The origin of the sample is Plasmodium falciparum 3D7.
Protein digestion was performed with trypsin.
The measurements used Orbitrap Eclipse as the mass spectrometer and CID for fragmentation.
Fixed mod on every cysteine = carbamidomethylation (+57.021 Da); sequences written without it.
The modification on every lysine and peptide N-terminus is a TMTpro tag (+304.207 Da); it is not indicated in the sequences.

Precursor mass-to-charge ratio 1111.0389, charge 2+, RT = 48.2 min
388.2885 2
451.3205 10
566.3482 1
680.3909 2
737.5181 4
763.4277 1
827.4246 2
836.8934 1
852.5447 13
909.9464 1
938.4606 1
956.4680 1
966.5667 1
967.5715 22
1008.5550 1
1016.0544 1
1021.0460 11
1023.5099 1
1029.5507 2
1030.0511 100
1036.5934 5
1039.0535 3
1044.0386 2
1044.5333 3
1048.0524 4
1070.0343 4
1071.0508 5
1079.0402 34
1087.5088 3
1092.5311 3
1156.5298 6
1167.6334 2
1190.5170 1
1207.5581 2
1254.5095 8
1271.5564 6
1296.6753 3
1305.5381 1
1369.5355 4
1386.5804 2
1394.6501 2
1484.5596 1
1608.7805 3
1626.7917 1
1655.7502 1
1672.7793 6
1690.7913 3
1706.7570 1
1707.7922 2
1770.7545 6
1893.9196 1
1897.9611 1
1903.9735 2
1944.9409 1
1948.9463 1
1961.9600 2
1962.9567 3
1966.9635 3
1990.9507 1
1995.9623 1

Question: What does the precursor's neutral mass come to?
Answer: It is 2220.063 Da, since (m/z − 1.00728) × 2 gives that value.

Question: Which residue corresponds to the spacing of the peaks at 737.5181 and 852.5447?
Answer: It works out to 115.0266, which fits aspartate (D) (residue mass 115.0269).

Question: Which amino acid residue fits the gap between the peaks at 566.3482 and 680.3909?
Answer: Measured gap 114.0427 versus residue mass 114.0429: a match to asparagine (N).

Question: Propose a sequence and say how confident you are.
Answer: KDDS[+79.9663]MEM[+15.9949]NDK (99%)

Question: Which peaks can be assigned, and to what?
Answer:
y1+: 451.3205
y2+: 566.3482
y3+: 680.3909
b1+: 737.5181
y4-CH4SO+: 763.4277
y4+: 827.4246
b9-H3PO4++: 836.8934
b2+: 852.5447
y5-H2O+: 938.4606
y5+: 956.4680
b3+: 967.5715
y6-CH4SO+: 1023.5099
b4-H3PO4+: 1036.5934
parent-CH4SO++: 1079.0402
y6+: 1087.5088
y7-H3PO4+: 1156.5298
b5-H3PO4+: 1167.6334
y7-CH4SO+: 1190.5170
y7+: 1254.5095
y8-H3PO4+: 1271.5564
b6-H3PO4+: 1296.6753
y8-CH4SO+: 1305.5381
y8+: 1369.5355
y9-H3PO4+: 1386.5804
b6+: 1394.6501
y9+: 1484.5596
b9-H3PO4+: 1672.7793
b9-CH4SO+: 1706.7570
b9+: 1770.7545